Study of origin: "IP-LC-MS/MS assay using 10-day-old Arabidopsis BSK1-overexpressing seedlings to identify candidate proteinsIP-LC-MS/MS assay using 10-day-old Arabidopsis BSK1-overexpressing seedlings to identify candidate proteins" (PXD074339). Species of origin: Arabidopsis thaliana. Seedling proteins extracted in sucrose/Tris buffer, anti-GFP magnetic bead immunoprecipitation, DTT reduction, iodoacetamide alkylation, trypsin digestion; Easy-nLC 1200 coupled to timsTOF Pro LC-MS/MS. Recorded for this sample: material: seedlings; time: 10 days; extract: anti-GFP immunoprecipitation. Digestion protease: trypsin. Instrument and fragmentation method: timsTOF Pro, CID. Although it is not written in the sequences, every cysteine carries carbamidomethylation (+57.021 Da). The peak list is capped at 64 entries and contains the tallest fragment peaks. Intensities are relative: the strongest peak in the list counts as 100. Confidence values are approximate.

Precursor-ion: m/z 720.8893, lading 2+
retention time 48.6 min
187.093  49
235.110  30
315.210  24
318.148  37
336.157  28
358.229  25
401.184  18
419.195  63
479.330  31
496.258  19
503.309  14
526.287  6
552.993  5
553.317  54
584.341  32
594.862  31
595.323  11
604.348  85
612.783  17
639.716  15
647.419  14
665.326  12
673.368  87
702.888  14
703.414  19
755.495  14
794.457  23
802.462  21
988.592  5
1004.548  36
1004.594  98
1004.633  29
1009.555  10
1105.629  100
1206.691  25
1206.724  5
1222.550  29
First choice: FSTTPLSDIFKGK 90%
Monoisotopic mass: 1439.7660 Da; Matched intensity: 44%; Cleavages seen: 4 of 12
Annotated peaks:
| m/z | ion |
|---|---|
| 1105.63 | y10 |
| 1004.59 | y9 |
| 419.20 | b4-H2O |
| 553.32 | y10++ |
| 318.15 | b3-H2O |
| 235.11 | b2 |
| 336.16 | b3 |
| 1206.69 | y11 |
| 315.21 | y3-NH3 |
| 794.46 | y7 |
| 595.32 | y11-NH3++ |
| 526.29 | int(PLSDI) |